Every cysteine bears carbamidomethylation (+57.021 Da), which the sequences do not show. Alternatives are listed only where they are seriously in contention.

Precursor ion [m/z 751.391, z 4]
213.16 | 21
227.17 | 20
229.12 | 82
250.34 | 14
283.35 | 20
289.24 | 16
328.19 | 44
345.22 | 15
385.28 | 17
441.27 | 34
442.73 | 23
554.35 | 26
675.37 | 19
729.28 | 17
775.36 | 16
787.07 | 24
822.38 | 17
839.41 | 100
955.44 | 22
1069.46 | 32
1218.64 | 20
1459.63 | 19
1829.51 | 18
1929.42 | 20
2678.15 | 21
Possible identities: {"DLVILLFETALLSSGFTLDDPQTHSNR": "tentative"}
Identified fragments: 839.41 y7, 229.12 b2, 328.19 b3, 441.27 b4, 1069.46 y9, 554.35 b5, 213.16 int LV, 227.17 int IL

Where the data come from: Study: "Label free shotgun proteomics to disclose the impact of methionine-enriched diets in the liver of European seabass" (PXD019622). The material is from Dicentrarchus labrax. Conditions of this sample: material: liver; time: 85 days of feeding. The peptides come from proteins digested with trypsin. Acquisition was done on Q Exactive.